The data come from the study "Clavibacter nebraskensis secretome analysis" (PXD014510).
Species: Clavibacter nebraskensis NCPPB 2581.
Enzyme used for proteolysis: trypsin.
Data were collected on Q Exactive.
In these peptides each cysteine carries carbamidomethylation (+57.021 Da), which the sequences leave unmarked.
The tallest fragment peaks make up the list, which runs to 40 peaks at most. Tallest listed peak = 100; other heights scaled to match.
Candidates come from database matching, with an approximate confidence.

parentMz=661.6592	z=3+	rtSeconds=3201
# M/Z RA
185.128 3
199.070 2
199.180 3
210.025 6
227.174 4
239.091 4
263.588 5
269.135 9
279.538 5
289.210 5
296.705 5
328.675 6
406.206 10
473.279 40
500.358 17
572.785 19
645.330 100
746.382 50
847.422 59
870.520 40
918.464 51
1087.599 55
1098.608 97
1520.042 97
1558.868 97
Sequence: IAFGPDGMLYATTGDANLR
How sure: 0.90
Also possible: n/a
Chemical formula: C87H135N23O28S
Calculated monoisotopic mass: 1981.9568 Da
Mass error: -0.5 ppm
Matched intensity: 38%
Backbone bonds with an ion: 6 of 18
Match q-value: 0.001
Protein: Secreted dehydrogenase (CMN_02590, A0AAI9EL98)
Protein's organism: Clavibacter nebraskensis
Residues the ladder does not order: I1-A2, F3-Y10, G14-D15, A16-R19
Ion assignments:
y4 473.28
y6 645.33
y7 746.38
y8 847.42
y9 918.46
b2 185.13